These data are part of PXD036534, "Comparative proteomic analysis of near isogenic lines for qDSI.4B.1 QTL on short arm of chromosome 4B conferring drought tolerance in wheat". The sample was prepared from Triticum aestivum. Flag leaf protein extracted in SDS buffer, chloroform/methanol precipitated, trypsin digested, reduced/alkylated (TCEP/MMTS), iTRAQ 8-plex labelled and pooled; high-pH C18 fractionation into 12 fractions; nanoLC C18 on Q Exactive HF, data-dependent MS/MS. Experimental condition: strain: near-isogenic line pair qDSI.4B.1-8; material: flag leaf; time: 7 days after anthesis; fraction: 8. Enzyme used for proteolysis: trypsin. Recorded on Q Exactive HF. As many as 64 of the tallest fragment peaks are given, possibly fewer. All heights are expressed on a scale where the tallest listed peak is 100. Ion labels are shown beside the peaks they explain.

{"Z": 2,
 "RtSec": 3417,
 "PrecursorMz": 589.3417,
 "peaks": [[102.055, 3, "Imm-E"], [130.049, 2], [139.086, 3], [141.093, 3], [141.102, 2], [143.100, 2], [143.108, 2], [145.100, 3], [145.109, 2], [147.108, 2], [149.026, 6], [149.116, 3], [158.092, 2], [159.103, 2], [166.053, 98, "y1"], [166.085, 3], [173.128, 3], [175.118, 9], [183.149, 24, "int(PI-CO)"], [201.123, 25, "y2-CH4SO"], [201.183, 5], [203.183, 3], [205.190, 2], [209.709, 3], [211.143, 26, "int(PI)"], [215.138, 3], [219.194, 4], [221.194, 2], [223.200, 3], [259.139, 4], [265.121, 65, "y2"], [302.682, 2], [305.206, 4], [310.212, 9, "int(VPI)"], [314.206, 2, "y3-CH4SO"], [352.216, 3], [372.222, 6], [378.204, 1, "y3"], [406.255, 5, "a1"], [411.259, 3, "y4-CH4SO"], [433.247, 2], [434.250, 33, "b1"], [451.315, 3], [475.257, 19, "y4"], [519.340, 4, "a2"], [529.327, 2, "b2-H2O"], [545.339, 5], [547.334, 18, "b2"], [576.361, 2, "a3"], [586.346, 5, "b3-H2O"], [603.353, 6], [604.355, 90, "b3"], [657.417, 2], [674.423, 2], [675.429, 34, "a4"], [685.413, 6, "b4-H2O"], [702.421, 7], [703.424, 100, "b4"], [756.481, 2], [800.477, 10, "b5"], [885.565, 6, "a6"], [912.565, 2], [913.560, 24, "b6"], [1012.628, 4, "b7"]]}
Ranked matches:
#1 [iTRAQ8plex]-ELGVPIVM[Oxidation] (near certain)
Molecular formula: C46[13C]7H92N11[15N]O15S
Calculated monoisotopic mass: 1176.6731 Da
Error: -3.6 ppm
Bonds covered: 7 of 7
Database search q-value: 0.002
Precursor neutral mass: 1176.669 Da
Order taken from the database: none